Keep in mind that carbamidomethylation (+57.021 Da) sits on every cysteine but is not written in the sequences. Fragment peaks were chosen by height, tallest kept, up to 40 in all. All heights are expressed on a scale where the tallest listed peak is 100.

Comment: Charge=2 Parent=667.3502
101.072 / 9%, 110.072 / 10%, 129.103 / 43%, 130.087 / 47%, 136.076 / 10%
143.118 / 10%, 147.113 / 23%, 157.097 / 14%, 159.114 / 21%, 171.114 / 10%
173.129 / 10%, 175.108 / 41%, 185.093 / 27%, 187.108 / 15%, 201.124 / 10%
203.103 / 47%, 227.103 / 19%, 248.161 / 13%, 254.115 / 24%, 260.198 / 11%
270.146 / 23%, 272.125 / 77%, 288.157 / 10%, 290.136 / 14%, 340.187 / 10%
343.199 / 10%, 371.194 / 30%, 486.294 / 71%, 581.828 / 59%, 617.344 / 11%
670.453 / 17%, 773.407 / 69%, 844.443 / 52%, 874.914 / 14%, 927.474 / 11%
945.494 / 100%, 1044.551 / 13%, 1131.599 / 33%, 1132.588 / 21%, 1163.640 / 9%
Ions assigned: 945.494 [y9]; 272.125 [b3-18]; 486.294 [y4]; 773.407 [y7]; 844.443 [y8]; 130.087 [y1-17]; 203.103 [b2]; 129.103 [y1-18]; 175.108 [a2]; 1131.599 [y11]; 371.194 [b4-18]; 185.093 [b2-18]; 270.146 [int. TSV-18]; 147.113 [y1]; 159.114 [int. SV-28]; 227.103 [int. EP]; 187.108 [int. SV]; 290.136 [b3]; 927.474 [y9-18]; 260.198 [y2]; 173.129 [int. VT-28]; 201.124 [int. VT]; 288.157 [int. TSV]; 340.187 [int. PEL]
Match: TTSVTAGTEPELK (confidence 0.99)
Mods: none | Monoisotopic mass: 1332.6773 Da | Precursor error: +6.4 ppm | Intensity explained: 76% | Backbone bonds with an ion: 8 of 12 | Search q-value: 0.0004 | Protein match: Tight junction protein ZO-1 (NEMVEDRAFT_v1g242549, A7S398) | Protein positions: 388-400 | Species: Nematostella vectensis | Order not fixed by the main ion series: G7-E9, P10-E11

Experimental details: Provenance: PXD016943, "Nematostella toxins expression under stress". This one is from Nematostella vectensis. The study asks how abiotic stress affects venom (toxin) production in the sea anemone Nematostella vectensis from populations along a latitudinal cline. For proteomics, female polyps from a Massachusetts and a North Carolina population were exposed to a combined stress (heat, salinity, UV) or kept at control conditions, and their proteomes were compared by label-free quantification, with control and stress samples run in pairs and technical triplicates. The sample: material: whole polyps (3 females pooled); strain: North Carolina population; treatment: control (20 °C, normal conditions). The digesting enzyme was trypsin. Spectra were recorded on Q Exactive using HCD fragmentation.